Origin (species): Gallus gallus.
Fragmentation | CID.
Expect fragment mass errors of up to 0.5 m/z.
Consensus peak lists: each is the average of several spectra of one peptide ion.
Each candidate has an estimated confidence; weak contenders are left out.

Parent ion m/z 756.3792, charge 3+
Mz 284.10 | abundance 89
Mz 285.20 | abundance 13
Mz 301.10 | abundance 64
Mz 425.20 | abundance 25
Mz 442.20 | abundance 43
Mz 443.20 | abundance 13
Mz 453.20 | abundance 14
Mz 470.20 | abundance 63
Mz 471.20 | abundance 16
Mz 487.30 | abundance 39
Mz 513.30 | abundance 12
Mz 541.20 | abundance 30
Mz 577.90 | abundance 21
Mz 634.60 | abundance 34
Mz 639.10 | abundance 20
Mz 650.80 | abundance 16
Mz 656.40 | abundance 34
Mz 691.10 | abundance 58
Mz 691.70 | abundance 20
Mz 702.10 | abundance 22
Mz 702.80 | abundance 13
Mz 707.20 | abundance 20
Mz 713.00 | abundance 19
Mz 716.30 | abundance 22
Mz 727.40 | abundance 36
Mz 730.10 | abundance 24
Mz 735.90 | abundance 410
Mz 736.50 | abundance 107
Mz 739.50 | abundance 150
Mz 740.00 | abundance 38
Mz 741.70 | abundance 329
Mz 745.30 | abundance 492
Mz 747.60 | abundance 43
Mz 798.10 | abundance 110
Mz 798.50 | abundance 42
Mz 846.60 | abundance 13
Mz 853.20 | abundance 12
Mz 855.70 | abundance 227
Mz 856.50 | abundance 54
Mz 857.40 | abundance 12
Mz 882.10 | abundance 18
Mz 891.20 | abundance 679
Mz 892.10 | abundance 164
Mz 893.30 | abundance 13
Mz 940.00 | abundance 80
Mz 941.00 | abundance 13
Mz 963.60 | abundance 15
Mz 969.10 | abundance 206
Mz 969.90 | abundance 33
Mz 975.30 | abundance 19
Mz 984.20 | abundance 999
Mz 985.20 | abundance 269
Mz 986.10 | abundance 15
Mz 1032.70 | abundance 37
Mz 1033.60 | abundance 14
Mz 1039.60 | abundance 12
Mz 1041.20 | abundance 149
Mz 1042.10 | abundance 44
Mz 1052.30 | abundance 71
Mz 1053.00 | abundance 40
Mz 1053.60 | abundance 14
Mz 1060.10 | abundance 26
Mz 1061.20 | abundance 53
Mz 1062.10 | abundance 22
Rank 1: WNWADTLLLDLEETYKEK (confident)
Molecular formula: C105H155N23O33
Monoisotopic mass: 2266.1158 Da
Protein's organism: Gallus gallus
Order taken from the database: D10-E12, E13-E17
What each peak is: b2-NH3 or y4^2+ 284.10; b2 301.10; b3-NH3 470.20; b3-NH3 M+1 471.20; b3 487.30; b4-NH3 541.20; y9^2+ 577.90; y10^2+ 634.60; y11^2+ 691.10; b12^2+ 735.90; y12^2+ 747.60; y13^2+ 798.10; y14^2+ 855.70; y15^2+ 891.20; y16^2+ 984.20; y17^2+ 1041.20; b17^2+ 1061.20